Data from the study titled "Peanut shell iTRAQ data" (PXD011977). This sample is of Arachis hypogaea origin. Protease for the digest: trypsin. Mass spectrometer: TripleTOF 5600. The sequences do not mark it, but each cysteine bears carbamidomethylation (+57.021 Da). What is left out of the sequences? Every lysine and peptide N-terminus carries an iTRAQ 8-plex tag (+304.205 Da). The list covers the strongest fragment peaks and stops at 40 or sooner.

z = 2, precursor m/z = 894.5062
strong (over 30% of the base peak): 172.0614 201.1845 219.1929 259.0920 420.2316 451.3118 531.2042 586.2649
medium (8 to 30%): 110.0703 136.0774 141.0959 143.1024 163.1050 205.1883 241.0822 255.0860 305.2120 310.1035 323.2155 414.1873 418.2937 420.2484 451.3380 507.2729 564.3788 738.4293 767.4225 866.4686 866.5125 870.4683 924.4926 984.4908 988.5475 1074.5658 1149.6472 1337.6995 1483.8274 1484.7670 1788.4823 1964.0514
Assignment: DSFLVN(-nh3)GVAFK
Confidence: 30%
Neutral mass: 1786.998 Da
Marked peaks:
305.2120  intact tag
420.2316  b1
451.3118  y1
507.2729  b2
767.4225  b4
1337.6995  b10